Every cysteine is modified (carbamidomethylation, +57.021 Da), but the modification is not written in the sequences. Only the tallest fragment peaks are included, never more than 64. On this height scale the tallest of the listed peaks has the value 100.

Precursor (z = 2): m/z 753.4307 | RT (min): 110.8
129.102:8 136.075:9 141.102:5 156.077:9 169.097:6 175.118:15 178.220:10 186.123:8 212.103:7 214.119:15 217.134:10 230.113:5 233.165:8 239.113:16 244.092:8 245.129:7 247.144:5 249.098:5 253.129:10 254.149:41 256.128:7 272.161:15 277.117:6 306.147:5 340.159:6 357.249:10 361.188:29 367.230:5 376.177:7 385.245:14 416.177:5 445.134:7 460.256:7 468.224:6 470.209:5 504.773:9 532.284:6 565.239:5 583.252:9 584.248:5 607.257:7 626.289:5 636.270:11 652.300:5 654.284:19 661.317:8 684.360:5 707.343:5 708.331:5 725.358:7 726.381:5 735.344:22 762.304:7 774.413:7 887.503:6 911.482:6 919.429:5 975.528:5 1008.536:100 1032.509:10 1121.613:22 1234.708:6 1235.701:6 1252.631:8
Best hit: GTLILPNLWSVHR, high
PTMs: none; Elemental formula: C70H112N20O17; Error: -3.0 ppm; Bond coverage: 6 of 12; Source protein: Cytochrome P450 2U1 (CYP2U1, Q7Z449); Protein's organism: Homo sapiens; Measured neutral mass: 1504.847 Da; Residues whose order the peaks leave open: G1-L3, N7-L8, W9-H12
Fragment assignments: {"175.118": "y1", "254.149": "b3-H2O", "272.161": "b3", "357.249": "a4", "367.230": "b4-H2O", "385.245": "b4", "504.773": "y8++", "684.360": "y5", "911.482": "y7", "1008.536": "y8", "1121.613": "y9", "1234.708": "y10", "1235.701": "y10 13C"}

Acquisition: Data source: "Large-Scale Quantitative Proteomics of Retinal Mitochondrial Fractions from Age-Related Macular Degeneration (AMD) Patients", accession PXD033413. The material is from Homo sapiens. The protease here was trypsin. The experiment used Orbitrap Fusion Lumos as its mass spectrometer.